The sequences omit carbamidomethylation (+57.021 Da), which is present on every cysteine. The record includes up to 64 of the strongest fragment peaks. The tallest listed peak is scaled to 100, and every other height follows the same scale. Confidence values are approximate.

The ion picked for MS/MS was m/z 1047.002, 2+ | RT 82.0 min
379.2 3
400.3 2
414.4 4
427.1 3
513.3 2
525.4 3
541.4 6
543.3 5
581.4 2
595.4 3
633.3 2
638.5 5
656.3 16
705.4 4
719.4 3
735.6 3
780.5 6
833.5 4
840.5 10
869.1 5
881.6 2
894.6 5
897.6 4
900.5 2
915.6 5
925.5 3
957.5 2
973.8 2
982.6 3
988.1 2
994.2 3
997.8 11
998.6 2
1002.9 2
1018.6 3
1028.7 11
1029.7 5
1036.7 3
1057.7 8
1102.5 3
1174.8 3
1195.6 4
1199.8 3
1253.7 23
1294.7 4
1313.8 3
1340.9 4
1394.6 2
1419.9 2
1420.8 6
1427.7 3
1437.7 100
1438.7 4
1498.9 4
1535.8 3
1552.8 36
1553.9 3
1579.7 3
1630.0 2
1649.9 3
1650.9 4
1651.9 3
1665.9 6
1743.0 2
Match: GGELALDPSPVYNNANGNYK
Confidence: almost certain, 99%
Calculated monoisotopic mass: 2091.9861 Da
Bond coverage: 12 of 19
Source protein: tRNA nuclease WapA (wapA, Q07833)
Neutral mass: 2091.989 Da
Assignments:
400.3 → a5
541.4 → b6
595.4 → y5
638.5 → b7-H2O
656.3 → b7
735.6 → b8-H2O
780.5 → y7
833.5 → y15++
840.5 → b9
869.1 → y16++
894.6 → y8
925.5 → y17++
1036.7 → b11
1057.7 → y9
1199.8 → b12
1253.7 → y11
1313.8 → b13
1340.9 → y12
1420.8 → y13-NH3
1427.7 → b14
1437.7 → y13
1438.7 → y13 iso1
1498.9 → b15
1535.8 → y14-NH3
1552.8 → y14
1553.9 → y14 iso1
1665.9 → y15

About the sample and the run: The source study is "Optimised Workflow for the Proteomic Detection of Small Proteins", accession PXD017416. Species sampled: Bacillus subtilis subsp. subtilis str. 168. The protease used was trypsin. Method used for fragmentation: CID. Low-resolution MS/MS; allow 0.5 m/z on fragment masses.